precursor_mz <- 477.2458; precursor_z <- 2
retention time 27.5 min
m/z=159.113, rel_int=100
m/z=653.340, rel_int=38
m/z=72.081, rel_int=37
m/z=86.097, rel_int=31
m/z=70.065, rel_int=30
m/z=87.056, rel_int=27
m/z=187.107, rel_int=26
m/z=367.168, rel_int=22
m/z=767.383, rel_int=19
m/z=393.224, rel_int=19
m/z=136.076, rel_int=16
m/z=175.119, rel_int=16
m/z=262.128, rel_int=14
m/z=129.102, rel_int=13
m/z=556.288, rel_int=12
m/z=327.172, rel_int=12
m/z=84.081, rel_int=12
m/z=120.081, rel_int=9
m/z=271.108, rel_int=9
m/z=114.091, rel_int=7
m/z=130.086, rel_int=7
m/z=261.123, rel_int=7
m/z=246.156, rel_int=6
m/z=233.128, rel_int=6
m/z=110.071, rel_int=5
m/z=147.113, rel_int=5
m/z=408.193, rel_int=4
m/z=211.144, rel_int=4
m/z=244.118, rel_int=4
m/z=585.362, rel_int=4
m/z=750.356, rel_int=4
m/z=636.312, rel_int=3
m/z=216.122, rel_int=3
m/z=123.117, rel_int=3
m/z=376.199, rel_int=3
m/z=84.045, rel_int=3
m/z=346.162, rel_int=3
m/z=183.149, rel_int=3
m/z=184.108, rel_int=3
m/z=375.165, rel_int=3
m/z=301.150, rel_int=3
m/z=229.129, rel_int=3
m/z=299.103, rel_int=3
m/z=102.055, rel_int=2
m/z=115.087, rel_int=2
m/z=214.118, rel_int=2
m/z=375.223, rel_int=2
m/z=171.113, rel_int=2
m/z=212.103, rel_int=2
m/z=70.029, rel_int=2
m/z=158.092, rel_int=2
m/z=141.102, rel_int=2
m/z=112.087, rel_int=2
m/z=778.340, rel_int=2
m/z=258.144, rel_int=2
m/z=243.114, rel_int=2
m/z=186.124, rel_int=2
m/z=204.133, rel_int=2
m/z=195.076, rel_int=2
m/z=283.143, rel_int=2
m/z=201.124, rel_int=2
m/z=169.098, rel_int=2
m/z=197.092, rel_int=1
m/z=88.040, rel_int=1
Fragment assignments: 70.065 -> Imm-P | 72.081 -> Imm-V | 87.056 -> Imm-N | 112.087 -> Imm-R-NH3 | 120.081 -> Imm-F | 136.076 -> Imm-Y | 158.092 -> y1-NH3 | 159.113 -> a2 | 169.098 -> b2-H2O | 175.119 -> y1 | 184.108 -> int NP-CO | 186.124 -> int VN-CO | 187.107 -> b2 | 212.103 -> int NP | 214.118 -> int VN | 229.129 -> y2-NH3 | 233.128 -> int PY-CO | 246.156 -> y2 | 261.123 -> int PY | 283.143 -> b3-H2O | 301.150 -> b3 | 327.172 -> y5^2+ | 375.165 -> int NPY | 376.199 -> y3-NH3 | 393.224 -> y3 | 408.193 -> int PYF | 556.288 -> y4 | 636.312 -> y5-NH3 | 653.340 -> y5 | 750.356 -> y6-NH3 | 767.383 -> y6
Proposed peptides:
  SVNPYFAR | near certain
Formula: C44H64N12O12; Bond coverage: 6 of 7; Measured neutral mass: 952.477 Da; Residues whose order the peaks leave open: S1-V2

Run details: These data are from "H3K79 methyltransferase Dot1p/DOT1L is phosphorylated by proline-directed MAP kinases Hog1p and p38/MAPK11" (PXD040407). Sample origin: Saccharomyces cerevisiae. The sample: material: purified Dot1p protein (gel band). Protease used: trypsin. Instrument = Q Exactive HF.